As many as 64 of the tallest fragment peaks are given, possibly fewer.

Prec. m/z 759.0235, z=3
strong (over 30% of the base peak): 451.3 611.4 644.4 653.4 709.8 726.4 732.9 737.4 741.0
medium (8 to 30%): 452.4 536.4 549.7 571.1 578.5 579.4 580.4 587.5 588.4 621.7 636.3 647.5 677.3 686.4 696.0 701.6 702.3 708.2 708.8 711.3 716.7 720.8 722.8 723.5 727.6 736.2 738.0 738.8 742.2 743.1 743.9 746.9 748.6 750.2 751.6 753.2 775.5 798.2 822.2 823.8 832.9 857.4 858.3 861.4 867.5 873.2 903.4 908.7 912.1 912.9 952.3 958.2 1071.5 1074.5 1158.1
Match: [TMTpro]-MAC[Carbamidomethyl]GAEFSM[Oxidation]IMDC[Carbamidomethyl]K[TMTpro]
Match probability: 0.80
Lower-ranked matches: [TMTpro]-M[Oxidation]AC[Carbamidomethyl]GAEFSMIMDC[Carbamidomethyl]K[TMTpro] (0.15)
Positional isomers that this scan does not fully resolve.
Species: Homo sapiens | Precursor neutral mass: 2274.049 Da
Peak identities, assuming the first: 709.8 b10^2 | 644.4 b9-H2O^2 | 726.4 y3 | 451.3 y1 | 653.4 b9^2 | 741.0 y9^2 | 611.4 y2 | 857.4 y4 | 912.9 b13^2 | 832.9 b12^2 | 727.6 y3+i | 775.5 b11^2 | 452.4 y1+i | 536.4 b7^2 | 858.3 y4+i | 753.2 precursor-H2O^3 | 1071.5 b7

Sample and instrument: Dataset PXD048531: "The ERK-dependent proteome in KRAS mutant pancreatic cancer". This sample is of Homo sapiens origin. The sample: material: cultured cells; health: pancreatic ductal adenocarcinoma (KRAS mutant); extract: total peptides (global proteome); multiplexed conditions: SCH772984 1 uM vs vehicle (DMSO), 1 h and 24 h; fraction: 8. The protein sample was treated with trypsin for digestion. The mass spectrometer used was Orbitrap Fusion Lumos, with CID as the fragmentation method. Expect fragment mass errors of up to 0.5 m/z.